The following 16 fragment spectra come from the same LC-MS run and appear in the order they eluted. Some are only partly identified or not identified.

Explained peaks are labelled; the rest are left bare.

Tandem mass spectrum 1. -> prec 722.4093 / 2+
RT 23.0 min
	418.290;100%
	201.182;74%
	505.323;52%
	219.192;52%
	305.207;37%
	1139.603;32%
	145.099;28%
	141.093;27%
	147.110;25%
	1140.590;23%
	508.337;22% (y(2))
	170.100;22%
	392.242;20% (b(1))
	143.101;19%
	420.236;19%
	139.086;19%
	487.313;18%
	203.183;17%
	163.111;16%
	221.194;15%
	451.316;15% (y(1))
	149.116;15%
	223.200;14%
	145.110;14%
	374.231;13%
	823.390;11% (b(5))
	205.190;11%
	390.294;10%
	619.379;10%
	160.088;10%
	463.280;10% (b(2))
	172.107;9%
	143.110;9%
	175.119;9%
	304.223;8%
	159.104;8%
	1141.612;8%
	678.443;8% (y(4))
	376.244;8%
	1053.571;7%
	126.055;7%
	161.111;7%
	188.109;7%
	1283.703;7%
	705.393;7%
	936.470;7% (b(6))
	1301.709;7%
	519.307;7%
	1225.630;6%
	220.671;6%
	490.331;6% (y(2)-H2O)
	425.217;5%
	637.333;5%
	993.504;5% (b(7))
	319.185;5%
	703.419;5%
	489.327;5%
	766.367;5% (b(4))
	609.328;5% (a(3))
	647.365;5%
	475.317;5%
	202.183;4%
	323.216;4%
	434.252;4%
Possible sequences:
#1 [iTRAQ8plex]-SAC[Propionamide]EGIGK[iTRAQ8plex] (toss-up)

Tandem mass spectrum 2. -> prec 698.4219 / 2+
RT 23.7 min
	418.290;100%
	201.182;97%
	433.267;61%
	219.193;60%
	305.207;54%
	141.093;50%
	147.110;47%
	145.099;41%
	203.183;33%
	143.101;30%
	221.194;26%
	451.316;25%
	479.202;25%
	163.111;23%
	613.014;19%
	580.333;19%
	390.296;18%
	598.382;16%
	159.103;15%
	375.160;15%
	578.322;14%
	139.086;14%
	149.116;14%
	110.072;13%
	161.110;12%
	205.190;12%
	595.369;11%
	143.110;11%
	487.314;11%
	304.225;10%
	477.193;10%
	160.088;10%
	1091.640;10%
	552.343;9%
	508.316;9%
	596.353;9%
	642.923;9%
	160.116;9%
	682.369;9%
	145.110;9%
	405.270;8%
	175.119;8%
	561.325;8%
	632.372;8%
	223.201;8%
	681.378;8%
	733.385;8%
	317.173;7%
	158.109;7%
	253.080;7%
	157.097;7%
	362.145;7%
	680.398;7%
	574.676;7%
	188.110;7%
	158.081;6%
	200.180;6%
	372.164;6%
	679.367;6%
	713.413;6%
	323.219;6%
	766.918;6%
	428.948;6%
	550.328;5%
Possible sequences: no reliable match

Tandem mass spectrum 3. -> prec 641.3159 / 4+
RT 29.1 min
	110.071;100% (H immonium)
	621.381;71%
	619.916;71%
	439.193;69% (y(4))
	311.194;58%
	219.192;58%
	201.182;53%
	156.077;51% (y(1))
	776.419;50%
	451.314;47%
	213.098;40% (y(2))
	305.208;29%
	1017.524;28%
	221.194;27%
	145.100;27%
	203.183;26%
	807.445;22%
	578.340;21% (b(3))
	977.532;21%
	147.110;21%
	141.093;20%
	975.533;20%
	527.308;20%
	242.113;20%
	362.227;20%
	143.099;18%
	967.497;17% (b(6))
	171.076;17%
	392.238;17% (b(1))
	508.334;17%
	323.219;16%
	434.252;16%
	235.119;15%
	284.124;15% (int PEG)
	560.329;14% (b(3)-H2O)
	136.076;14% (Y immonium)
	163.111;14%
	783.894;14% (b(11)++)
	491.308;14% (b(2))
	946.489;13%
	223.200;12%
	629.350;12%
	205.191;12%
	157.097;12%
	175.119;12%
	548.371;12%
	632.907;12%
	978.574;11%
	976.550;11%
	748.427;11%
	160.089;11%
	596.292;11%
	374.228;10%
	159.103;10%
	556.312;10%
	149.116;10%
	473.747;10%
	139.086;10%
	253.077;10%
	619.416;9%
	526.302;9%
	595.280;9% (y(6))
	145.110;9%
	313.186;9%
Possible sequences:
#1 [iTRAQ8plex]-SVSPYEHPHLDHTYGVPEGH (very likely)

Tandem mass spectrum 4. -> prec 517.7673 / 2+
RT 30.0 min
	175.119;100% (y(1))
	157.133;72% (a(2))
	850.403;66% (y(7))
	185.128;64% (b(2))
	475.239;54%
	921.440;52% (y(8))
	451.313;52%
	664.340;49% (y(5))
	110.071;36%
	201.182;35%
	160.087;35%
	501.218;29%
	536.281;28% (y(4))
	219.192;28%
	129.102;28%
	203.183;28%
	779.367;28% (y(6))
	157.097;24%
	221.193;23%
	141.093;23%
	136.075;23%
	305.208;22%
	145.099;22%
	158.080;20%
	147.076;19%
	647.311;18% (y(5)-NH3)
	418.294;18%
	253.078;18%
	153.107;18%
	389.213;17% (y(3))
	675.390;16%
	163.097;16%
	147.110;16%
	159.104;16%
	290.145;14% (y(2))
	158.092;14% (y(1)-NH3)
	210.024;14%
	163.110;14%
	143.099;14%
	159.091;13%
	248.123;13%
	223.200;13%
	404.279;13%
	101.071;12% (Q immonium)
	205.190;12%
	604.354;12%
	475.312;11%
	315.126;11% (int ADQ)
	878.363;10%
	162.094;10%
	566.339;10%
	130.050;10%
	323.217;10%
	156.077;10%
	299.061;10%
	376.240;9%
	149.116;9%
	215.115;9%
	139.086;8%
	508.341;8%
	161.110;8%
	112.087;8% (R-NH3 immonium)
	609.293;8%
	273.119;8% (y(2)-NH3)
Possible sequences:
#1 IAADQFVDR (near certain)

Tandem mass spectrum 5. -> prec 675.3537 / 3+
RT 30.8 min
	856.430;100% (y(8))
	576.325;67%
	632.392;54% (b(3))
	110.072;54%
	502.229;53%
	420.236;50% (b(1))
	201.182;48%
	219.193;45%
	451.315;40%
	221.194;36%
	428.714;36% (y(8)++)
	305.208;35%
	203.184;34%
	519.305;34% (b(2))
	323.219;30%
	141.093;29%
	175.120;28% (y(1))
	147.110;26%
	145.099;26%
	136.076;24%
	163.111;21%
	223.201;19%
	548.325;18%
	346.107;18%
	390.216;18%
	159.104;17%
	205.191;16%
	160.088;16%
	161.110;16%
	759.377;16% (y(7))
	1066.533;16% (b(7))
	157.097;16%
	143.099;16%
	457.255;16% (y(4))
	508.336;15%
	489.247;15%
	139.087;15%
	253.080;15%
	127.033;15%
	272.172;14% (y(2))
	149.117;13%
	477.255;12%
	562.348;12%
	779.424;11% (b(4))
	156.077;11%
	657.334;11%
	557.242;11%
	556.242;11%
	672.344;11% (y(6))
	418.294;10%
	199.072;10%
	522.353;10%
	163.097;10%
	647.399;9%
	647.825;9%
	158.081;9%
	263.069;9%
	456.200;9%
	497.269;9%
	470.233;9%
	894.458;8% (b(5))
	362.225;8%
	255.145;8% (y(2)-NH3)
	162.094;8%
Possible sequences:
#1 [iTRAQ8plex]-DVIM[Oxidation]DTAVPSNTGQPR isolated at M+3 (near certain)

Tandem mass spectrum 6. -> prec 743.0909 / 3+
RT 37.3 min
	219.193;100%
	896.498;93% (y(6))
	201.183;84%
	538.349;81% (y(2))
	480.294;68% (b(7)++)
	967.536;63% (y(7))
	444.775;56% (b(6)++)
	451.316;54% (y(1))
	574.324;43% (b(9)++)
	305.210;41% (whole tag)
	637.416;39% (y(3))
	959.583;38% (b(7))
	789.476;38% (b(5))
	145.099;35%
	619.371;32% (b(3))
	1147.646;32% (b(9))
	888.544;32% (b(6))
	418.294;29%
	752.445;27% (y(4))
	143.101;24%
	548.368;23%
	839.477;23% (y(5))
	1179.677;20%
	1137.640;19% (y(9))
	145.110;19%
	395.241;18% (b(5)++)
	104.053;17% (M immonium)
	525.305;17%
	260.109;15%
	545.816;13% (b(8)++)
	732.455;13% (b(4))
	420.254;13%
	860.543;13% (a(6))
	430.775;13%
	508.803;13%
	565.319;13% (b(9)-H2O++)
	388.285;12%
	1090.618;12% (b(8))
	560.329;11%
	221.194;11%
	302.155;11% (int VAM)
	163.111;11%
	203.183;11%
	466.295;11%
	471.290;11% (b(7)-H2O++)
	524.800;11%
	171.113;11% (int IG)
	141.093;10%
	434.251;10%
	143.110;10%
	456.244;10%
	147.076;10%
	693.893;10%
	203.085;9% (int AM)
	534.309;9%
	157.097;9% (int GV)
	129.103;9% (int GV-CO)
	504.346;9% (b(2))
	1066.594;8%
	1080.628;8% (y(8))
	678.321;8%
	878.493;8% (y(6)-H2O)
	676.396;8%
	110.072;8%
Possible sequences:
#1 K[iTRAQ8plex]ADIGVAMGIAGSDVSK[iTRAQ8plex] (very likely)
#2 [iTRAQ8plex]-KADIGVAMGIAGSDVSK[iTRAQ8plex] (long shot)
Too few site-determining ions to place the modification firmly.

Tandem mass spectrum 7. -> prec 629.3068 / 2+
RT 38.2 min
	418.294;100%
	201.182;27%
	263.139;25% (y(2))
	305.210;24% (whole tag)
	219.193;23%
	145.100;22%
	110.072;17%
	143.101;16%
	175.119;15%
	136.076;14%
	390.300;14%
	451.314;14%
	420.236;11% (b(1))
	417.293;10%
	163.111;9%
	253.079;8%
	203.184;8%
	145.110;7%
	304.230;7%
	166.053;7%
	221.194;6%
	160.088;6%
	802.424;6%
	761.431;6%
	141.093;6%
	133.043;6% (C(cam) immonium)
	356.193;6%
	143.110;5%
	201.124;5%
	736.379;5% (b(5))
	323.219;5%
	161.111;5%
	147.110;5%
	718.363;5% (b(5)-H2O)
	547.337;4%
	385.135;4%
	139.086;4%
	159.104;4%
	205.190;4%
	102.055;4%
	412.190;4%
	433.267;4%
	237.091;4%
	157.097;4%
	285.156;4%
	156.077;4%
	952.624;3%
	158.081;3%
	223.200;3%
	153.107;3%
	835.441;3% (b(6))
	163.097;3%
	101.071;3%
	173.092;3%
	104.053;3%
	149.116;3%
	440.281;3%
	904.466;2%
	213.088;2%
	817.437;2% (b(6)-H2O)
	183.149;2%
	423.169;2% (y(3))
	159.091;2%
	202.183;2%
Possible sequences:
#1 [iTRAQ8plex]-DGGTTVC[Carbamidomethyl]PF (toss-up)

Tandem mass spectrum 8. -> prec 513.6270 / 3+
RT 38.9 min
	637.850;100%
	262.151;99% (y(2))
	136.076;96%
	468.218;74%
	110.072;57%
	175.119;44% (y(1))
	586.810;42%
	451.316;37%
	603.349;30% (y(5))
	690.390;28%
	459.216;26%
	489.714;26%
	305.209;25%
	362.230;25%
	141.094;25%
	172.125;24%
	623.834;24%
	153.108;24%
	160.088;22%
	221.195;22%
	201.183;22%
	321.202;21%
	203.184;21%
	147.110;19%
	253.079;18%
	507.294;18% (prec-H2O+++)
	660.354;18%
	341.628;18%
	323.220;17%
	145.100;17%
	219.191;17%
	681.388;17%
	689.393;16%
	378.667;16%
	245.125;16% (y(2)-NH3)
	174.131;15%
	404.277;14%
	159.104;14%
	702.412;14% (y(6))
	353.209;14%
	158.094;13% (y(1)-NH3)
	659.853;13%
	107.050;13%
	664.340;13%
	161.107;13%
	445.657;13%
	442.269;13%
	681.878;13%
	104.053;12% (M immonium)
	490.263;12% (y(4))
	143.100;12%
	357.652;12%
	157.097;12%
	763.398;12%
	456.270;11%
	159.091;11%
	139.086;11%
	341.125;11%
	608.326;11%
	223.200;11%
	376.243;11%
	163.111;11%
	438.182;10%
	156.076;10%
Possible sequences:
#1 [iTRAQ8plex]-IRDM[Oxidation]VIVESR isolated at M+1 (near certain)

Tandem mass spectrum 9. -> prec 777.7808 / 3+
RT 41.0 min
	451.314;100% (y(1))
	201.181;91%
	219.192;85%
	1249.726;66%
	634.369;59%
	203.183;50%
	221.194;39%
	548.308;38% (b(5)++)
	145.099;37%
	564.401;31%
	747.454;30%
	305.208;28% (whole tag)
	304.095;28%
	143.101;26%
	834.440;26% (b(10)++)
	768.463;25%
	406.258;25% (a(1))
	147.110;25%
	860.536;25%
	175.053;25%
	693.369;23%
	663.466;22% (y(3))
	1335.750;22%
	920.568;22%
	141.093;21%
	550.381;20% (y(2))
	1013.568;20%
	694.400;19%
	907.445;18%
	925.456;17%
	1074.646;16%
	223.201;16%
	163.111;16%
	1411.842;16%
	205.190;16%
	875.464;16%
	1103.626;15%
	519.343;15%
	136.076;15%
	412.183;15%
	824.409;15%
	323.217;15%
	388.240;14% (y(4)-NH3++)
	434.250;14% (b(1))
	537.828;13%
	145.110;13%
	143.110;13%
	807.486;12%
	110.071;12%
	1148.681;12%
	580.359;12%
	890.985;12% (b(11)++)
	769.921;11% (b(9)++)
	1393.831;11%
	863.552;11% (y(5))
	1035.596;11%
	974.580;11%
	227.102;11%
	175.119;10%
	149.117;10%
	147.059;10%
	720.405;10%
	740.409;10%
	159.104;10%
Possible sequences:
#1 [iTRAQ8plex]-EGK[iTRAQ8plex]GDVSWAELVK[iTRAQ8plex] isolated at M+1 (near certain)

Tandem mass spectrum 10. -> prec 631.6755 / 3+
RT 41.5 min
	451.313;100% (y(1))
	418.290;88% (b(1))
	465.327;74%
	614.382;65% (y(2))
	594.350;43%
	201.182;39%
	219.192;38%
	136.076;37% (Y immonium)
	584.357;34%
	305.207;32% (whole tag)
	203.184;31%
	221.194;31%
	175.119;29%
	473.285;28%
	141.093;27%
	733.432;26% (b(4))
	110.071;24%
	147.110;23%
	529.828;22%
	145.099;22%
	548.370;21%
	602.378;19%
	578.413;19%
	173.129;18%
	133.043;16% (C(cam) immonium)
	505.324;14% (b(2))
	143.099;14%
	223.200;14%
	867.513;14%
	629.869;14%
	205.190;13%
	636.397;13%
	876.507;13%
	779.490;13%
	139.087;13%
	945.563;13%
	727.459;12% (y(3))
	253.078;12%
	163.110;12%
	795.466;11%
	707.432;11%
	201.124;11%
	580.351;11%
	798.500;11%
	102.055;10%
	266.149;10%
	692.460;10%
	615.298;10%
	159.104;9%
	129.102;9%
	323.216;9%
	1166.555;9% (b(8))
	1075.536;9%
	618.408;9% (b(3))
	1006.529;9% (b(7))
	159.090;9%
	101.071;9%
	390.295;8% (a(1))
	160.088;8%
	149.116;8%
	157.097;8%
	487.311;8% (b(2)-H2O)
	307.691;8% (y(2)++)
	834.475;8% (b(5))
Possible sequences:
#1 [iTRAQ8plex]-LSLDTN[Deamidated]GC[Carbamidomethyl]IYK[iTRAQ8plex] (near certain)

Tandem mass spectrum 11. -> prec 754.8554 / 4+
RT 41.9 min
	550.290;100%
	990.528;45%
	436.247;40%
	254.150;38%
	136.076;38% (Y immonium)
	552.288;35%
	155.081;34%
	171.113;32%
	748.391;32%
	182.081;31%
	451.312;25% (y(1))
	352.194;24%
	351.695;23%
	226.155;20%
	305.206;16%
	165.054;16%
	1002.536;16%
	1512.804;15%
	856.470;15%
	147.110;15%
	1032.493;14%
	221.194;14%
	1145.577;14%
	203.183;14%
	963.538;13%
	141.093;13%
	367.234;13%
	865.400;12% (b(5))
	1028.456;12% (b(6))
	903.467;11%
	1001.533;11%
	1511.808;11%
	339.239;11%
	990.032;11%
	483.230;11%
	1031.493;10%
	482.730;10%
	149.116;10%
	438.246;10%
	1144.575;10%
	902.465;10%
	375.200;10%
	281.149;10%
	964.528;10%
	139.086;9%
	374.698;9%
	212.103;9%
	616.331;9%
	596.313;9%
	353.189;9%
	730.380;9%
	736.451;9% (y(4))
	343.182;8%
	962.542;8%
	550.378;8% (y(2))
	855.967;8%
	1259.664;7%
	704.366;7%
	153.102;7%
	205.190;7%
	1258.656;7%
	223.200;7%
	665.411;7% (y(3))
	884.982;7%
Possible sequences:
#1 [iTRAQ8plex]-WDSN[Deamidated]GYVTQC[Carbamidomethyl]DQSGTFEADVK[iTRAQ8plex] (likely)

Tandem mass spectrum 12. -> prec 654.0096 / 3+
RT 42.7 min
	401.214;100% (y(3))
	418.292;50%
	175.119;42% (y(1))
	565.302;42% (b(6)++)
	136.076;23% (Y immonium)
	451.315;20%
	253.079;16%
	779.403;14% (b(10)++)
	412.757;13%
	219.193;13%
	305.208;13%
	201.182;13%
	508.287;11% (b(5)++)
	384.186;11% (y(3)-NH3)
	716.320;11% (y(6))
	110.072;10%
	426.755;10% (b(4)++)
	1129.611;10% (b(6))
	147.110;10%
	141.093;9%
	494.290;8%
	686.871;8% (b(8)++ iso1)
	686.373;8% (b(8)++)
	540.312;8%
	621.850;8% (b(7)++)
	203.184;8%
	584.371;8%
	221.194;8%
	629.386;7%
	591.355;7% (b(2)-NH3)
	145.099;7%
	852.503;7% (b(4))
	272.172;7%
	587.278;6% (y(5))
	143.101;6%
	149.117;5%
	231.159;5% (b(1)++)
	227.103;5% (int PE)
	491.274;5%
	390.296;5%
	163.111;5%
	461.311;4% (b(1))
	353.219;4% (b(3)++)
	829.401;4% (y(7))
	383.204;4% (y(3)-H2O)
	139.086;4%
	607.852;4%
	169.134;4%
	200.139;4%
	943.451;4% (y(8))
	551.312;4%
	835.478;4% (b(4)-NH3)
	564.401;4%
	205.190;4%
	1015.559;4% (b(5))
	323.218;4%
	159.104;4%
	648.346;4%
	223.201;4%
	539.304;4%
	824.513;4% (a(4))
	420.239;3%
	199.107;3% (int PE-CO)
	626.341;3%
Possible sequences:
#1 [iTRAQ8plex]-RFPFYNIEADPER isolated at M+2 (near certain)

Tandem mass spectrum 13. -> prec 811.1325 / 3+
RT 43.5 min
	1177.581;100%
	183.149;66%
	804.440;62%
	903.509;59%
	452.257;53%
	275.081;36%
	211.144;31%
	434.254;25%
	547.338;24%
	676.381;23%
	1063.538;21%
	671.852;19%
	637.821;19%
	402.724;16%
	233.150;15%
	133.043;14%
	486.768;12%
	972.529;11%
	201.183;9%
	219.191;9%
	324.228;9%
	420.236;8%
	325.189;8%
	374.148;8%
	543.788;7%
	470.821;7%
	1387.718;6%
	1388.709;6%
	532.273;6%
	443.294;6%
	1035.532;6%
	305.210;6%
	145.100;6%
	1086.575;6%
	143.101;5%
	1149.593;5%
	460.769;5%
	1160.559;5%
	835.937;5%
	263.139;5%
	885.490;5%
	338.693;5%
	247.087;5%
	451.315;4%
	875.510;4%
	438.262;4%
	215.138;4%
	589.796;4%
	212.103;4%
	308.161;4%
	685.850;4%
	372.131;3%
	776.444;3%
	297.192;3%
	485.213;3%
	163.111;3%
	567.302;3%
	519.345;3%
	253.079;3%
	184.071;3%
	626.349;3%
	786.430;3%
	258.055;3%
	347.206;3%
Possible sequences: unknown

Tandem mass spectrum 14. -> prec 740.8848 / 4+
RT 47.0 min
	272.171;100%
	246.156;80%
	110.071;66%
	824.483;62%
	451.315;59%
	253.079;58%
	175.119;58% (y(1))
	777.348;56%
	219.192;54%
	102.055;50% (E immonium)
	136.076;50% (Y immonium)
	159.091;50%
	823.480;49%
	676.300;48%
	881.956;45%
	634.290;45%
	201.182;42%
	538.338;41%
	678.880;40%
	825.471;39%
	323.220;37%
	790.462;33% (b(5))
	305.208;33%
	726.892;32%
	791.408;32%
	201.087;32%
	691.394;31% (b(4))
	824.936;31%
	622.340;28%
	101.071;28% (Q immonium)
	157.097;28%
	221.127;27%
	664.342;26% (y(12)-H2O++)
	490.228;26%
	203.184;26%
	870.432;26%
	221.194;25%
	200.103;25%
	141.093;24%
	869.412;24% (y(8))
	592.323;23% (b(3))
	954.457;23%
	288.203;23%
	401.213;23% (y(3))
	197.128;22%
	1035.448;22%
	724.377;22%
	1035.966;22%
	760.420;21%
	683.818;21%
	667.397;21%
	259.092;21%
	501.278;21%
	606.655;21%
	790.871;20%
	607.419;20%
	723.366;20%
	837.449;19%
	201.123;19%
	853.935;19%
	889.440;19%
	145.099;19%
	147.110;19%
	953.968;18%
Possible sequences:
#1 [iTRAQ8plex]-ATDVVIPNN[Deamidated]GTVELVYTPEGGQPER (toss-up)
#2 [iTRAQ8plex]-ATDVVIPN[Deamidated]NGTVELVYTPEGGQPER (long shot)
#3 [iTRAQ8plex]-ATDVVIPNNGTVELVYTPEGGQPER isolated at M+1 (long shot)
Deamidation and a 13C precursor both add about 1 Da.

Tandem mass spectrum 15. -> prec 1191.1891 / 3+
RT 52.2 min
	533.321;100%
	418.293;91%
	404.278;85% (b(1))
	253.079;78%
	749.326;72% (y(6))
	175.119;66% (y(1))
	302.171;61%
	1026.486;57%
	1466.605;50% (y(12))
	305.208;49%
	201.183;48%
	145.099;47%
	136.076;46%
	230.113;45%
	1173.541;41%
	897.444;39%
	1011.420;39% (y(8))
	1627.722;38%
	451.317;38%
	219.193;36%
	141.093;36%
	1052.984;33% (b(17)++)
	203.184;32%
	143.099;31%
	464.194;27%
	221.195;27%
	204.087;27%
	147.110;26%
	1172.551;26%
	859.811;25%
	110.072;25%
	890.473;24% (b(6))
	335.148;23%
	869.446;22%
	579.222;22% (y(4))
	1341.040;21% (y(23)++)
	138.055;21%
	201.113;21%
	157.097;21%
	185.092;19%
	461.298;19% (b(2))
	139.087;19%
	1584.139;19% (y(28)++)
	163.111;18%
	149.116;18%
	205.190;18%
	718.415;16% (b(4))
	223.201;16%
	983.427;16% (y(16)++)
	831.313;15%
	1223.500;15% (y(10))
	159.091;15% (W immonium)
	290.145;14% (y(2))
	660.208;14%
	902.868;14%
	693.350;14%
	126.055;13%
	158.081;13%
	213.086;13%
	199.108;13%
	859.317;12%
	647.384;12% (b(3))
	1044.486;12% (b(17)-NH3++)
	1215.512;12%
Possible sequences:
#1 [iTRAQ8plex]-VGWAGDGQTC[Carbamidomethyl]GPDRDLDGWPDFDLGC[Carbamidomethyl]EDR isolated at M+1 (very likely)

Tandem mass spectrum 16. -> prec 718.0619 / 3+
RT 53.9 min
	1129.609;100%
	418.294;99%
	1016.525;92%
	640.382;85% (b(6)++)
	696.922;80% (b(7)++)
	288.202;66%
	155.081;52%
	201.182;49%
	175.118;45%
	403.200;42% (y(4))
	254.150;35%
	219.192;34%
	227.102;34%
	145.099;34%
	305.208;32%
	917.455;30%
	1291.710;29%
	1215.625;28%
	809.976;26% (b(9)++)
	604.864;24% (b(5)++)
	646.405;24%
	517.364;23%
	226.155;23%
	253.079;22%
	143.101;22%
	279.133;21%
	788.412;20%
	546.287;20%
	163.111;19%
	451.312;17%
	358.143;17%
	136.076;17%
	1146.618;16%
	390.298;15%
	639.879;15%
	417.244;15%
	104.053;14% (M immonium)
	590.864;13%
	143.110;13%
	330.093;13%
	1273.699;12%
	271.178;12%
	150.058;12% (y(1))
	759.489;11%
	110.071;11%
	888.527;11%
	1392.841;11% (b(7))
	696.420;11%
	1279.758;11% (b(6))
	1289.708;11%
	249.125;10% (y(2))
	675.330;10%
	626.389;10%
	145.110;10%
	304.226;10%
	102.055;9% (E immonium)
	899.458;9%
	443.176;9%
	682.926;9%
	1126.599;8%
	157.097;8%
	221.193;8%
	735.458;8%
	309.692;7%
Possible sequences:
#1 [iTRAQ8plex]-K[iTRAQ8plex]VEGWALPEMPGVM (near certain)

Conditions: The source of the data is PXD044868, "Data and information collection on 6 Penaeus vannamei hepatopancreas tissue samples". The sample is from Penaeus vannamei. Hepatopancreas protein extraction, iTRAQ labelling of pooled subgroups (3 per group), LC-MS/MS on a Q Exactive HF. Recorded for this sample: material: hepatopancreas; treatment: white spot syndrome virus infection; time: 12 h post infection. Protease used: trypsin. The experiment used Q Exactive HF as its mass spectrometer.